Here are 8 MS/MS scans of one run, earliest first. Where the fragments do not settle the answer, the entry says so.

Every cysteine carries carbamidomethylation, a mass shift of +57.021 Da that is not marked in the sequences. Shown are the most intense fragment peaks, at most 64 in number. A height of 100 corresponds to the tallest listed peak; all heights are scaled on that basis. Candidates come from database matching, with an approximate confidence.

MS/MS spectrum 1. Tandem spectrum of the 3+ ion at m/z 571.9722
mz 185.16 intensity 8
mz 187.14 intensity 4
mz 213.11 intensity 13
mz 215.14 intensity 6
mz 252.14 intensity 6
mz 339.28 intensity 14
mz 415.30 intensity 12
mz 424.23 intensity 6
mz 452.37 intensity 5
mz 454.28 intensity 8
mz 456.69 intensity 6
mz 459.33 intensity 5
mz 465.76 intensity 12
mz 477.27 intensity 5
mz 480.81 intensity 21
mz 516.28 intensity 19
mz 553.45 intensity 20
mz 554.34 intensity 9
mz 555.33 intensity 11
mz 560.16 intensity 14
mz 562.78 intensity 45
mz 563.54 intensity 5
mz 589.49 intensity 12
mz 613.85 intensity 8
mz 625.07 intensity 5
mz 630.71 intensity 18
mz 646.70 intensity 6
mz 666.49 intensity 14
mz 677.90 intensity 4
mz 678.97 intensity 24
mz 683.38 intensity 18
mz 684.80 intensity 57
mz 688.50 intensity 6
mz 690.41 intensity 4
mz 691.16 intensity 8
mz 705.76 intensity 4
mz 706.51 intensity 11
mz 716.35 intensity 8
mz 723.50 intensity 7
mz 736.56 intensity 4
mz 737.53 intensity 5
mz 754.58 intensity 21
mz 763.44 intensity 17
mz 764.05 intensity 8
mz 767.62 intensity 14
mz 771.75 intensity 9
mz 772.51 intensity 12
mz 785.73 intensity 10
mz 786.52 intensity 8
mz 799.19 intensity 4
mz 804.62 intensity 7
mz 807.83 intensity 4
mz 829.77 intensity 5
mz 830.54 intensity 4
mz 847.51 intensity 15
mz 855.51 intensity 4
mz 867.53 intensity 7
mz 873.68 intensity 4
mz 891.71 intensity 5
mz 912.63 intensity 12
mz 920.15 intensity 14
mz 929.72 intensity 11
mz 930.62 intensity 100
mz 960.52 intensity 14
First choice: VAGNYAASLLAQTNANK[+8.0142] [strong, 90%]
From protein: Probable branched-chain-amino-acid aminotransferase (ilvE, P63512); Protein's organism: Staphylococcus aureus; Order not shown by the fragments: V1-A2, G3-L9, N14-A15, N16-K17
Assigned peaks:
480.81 → b10 2+
754.58 → y7
516.28 → b11 2+
683.38 → y6
847.51 → b9
960.52 → b10
772.51 → y15 2+
415.30 → b9-H2O 2+
555.33 → y5
454.28 → y4
716.35 → b8-H2O
723.50 → b15 2+
867.53 → y8
424.23 → b9 2+
252.14 → y2-NH3

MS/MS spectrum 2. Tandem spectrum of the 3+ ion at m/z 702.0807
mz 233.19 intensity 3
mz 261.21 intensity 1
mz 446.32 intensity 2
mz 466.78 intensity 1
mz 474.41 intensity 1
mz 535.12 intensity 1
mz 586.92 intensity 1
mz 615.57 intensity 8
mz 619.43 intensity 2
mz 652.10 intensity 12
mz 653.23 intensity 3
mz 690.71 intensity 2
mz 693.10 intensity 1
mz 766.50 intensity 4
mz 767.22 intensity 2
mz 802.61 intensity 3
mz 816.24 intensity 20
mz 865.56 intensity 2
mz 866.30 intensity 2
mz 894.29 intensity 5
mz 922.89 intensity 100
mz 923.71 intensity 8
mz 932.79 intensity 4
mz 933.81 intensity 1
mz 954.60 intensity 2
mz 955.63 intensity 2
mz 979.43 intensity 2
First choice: FIGGVVNDPHK[+8.0142]PVVAILGGAK[+8.0142] [strong, 90%]
From protein: Phosphoglycerate kinase (pgk, A6QF82); Protein's organism: Staphylococcus aureus; Order not shown by the fragments: N7-D8, P9-K11, P12-K21
Assigned peaks:
922.89 → y19 2+
816.24 → y16 2+
652.10 → y13 2+
615.57 → y19 3+
894.29 → y18 2+
766.50 → y15 2+
932.79 → y10
802.61 → b8
233.19 → a2
865.56 → y17 2+
979.43 → y20 2+
933.81 → y10 13C

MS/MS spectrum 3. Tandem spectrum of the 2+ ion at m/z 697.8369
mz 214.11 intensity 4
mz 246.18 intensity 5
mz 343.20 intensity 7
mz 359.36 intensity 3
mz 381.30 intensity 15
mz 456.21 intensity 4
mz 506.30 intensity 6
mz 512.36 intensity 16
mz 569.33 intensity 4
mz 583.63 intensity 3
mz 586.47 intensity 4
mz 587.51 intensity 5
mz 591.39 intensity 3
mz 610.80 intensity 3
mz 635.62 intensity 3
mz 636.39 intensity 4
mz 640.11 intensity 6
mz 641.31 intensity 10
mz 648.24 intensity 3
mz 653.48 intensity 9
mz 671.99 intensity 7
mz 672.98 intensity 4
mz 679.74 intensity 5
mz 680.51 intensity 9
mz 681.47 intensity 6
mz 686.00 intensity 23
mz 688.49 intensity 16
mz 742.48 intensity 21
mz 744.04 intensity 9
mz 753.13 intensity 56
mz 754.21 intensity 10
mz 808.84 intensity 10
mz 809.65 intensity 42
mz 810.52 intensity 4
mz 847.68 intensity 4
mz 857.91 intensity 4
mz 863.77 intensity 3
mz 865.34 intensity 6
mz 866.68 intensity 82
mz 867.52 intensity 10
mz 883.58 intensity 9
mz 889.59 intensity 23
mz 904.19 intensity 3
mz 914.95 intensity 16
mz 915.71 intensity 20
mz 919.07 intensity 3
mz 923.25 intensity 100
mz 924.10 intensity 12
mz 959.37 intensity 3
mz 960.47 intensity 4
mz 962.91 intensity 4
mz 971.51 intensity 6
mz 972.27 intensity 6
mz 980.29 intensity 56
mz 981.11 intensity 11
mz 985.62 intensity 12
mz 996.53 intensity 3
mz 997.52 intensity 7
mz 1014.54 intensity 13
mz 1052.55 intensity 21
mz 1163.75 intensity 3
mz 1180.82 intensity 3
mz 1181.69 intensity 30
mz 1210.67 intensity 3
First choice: NVEYFTEMPVR[+10.0083] [very strong, 99%]
From protein: Alkaline shock response membrane anchor protein AmaP (NWMN_2088, A0A0H3K9V4); Protein's organism: Staphylococcus aureus; Order not shown by the fragments: N1-V2, P9-V10
Assigned peaks:
1181.69 → y9
889.59 → y7
1052.55 → y8
742.48 → y6
512.36 → y4
381.30 → y3
1014.54 → b8
641.31 → y5
653.48 → b5
883.58 → b7
343.20 → b3
997.52 → b8-NH3
865.34 → b7-H2O
506.30 → b4
214.11 → b2
636.39 → b5-NH3
1163.75 → y9-H2O
591.39 → y9 2+
996.53 → b8-H2O
1210.67 → b10

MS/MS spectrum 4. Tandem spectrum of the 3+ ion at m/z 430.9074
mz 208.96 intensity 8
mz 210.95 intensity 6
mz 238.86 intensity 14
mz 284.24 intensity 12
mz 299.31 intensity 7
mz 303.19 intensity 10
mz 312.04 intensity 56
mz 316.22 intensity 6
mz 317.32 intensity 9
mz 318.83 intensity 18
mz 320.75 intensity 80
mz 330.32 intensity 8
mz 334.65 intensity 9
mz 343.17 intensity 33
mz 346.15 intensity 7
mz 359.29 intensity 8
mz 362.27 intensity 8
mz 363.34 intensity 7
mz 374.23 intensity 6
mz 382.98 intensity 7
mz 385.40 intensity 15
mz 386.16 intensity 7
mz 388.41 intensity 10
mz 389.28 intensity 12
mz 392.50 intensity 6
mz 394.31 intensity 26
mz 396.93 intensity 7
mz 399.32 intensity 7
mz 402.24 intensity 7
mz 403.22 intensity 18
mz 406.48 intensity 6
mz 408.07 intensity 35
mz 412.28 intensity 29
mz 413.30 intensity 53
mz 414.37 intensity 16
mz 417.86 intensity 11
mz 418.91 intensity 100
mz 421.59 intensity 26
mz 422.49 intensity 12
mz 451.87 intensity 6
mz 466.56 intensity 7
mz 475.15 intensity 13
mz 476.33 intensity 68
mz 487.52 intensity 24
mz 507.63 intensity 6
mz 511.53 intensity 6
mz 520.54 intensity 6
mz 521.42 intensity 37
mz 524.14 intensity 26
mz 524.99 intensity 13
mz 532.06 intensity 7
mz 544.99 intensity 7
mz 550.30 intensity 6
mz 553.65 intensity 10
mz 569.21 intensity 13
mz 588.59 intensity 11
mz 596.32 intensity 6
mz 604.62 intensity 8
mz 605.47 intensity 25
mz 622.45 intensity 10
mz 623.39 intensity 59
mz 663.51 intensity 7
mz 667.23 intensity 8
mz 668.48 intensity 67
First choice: K[+8.0142]VIDGFFSSFK[+8.0142] [very strong, 98%]
Order not shown by the fragments: K1-G5, S9-K11
Assigned peaks:
476.33 → y4
668.48 → b6
623.39 → y5
312.04 → y5 2+
521.42 → b5
408.07 → b7 2+
238.86 → y4 2+
389.28 → y3
284.24 → y2-H2O
451.87 → b8 2+

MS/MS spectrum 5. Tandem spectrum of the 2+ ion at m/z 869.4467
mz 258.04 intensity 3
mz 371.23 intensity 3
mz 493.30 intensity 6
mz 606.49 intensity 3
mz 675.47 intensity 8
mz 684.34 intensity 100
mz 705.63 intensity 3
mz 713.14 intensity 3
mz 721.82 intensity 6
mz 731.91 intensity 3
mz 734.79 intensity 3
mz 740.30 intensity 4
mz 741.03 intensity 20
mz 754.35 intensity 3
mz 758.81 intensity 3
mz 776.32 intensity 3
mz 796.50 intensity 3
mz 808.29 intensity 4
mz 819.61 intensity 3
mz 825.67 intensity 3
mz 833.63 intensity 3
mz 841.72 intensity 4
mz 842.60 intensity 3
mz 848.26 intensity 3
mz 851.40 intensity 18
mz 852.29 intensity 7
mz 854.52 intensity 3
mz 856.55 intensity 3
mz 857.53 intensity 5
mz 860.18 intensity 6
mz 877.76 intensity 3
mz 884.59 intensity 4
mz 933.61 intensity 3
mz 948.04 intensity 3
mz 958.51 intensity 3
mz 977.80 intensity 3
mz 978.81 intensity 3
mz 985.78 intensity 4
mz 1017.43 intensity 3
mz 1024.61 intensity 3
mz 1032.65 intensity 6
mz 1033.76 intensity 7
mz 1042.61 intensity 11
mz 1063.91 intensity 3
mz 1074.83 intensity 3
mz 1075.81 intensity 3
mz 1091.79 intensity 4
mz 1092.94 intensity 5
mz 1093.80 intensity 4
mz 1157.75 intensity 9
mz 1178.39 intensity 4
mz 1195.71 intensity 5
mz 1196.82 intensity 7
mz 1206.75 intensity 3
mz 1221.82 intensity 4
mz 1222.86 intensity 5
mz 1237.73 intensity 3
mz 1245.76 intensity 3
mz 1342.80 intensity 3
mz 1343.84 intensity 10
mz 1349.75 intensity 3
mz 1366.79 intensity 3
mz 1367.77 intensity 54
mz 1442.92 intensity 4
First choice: AWIPIDGTYDLGPGPR[+10.0083] [very strong, 99%]
From protein: succinate dehydrogenase (sdhB, A0A0H3KFW0); Protein's organism: Staphylococcus aureus; Order not shown by the fragments: A1-W2, P4-I5, G7-T8, Y9-D10, G12-R16
Assigned peaks:
684.34 → y13 2+
1367.77 → y13
741.03 → y14 2+
1042.61 → y10
1157.75 → y11
493.30 → y5
884.59 → y8
1024.61 → y10-H2O
1245.76 → b11
854.52 → b8
371.23 → b3
606.49 → y6
1349.75 → y13-H2O

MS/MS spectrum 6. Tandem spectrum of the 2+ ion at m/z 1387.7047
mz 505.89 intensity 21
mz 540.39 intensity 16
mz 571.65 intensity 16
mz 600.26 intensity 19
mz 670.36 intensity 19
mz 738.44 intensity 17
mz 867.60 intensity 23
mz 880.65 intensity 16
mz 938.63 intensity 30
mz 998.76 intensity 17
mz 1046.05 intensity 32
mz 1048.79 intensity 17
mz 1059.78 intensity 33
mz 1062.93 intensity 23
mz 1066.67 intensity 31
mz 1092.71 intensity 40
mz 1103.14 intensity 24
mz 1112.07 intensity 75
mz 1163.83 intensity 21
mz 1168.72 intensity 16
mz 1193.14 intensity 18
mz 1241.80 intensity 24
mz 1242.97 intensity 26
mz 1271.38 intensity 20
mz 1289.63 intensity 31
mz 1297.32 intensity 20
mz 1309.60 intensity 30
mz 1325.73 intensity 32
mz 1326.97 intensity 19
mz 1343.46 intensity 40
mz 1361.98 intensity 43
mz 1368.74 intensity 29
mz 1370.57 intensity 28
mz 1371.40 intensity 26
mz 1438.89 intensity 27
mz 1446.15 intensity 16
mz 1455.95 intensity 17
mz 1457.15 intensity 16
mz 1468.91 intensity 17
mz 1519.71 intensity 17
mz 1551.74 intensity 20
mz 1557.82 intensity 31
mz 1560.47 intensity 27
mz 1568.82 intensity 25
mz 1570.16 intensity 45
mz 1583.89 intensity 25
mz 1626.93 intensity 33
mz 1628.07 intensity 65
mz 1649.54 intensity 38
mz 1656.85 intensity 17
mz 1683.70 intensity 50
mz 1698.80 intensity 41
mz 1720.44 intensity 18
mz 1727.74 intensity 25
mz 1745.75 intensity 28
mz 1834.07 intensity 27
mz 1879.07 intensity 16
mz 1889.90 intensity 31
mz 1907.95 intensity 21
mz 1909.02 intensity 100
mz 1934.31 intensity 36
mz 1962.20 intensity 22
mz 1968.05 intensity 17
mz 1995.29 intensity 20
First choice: YEFIGGLSPLAGTTDDQADALVSALNK[+8.0142] [moderate, 70%]
Assigned peaks:
1112.07 → y23 2+
1570.16 → y15
1626.93 → y16
1059.78 → b10-H2O
938.63 → y9
1241.80 → y25 2+
867.60 → b8
1907.95 → y19
1995.29 → y20
1468.91 → y14
540.39 → y5

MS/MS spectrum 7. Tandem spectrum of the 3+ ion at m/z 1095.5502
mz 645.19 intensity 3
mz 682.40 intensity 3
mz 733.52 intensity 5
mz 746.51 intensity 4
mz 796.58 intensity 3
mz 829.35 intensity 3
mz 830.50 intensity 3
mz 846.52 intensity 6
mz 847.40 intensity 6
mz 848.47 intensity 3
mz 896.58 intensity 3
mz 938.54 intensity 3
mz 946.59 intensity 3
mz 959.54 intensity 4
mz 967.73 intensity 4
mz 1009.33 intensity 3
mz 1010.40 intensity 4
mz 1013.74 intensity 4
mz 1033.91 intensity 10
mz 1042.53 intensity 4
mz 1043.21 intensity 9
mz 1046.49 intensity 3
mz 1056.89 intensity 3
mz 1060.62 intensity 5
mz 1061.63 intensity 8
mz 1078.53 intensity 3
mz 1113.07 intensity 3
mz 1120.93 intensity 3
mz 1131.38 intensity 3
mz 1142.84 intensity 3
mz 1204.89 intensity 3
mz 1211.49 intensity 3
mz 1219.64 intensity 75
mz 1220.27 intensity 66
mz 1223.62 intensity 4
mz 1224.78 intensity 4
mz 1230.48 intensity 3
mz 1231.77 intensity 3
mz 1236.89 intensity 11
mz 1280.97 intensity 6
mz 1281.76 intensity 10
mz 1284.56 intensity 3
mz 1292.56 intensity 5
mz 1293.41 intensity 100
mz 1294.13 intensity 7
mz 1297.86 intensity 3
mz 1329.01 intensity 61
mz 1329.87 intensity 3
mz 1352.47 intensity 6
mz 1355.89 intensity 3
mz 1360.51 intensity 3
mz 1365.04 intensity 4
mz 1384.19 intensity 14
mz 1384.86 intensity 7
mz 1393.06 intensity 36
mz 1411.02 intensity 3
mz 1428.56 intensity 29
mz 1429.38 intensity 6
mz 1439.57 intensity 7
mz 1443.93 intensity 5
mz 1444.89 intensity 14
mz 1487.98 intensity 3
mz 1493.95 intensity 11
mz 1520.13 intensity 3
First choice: GQLMAQAFPTGVGSMAAVLGLDFDK[+8.0142]VDEICK[+8.0142] [strong, 90%]
Order not shown by the fragments: G1-L3, P9-V12, G13-K31
Assigned peaks:
1293.41 → y24 2+
1219.64 → y23 2+
1329.01 → y25 2+
1393.06 → y26 2+
1428.56 → y27 2+
1384.19 → y26-NH3 2+ or y26-H2O 2+
1493.95 → y28 2+
1042.53 → y19 2+

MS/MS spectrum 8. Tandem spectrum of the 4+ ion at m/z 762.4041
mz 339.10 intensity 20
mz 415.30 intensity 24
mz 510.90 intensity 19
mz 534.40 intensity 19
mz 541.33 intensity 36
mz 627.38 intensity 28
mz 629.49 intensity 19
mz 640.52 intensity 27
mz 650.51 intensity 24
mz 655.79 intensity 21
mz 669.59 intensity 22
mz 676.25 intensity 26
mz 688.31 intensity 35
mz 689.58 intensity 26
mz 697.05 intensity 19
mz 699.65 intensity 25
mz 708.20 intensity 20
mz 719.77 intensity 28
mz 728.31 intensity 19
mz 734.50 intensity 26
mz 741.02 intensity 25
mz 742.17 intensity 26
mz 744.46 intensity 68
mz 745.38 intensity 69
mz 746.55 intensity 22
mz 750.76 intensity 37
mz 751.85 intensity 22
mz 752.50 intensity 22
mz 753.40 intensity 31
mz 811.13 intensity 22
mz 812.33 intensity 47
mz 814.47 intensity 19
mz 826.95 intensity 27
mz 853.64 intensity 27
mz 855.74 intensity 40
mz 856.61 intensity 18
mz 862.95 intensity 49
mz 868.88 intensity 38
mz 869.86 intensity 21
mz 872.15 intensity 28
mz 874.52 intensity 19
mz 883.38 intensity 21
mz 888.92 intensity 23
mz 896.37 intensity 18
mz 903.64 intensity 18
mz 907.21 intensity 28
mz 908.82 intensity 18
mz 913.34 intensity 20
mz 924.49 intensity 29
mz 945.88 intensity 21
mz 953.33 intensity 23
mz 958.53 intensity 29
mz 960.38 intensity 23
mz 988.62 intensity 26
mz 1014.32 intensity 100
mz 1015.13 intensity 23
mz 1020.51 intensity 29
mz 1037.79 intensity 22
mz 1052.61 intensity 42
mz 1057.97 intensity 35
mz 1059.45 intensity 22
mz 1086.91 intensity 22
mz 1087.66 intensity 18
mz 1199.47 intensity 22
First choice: LQANAAPIQLPIGAEDEFEAIIDLVEMK[+8.0142] [moderate, 80%]
Assigned peaks:
1014.32 → y18 2+
744.46 → b15 2+
1020.51 → b10
627.38 → y5
742.17 → y6
415.30 → y3
908.82 → y16 2+

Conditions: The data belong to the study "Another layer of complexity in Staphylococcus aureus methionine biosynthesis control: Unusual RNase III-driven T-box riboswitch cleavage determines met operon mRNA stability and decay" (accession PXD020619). The sample was obtained from Staphylococcus aureus subsp. aureus str. Newman. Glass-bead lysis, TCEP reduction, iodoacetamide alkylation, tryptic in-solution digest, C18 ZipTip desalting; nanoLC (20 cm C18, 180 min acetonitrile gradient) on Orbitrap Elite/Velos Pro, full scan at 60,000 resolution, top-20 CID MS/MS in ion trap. The protease used was trypsin. Fragmentation by CID. Fragment m/z values are accurate only to about 0.5.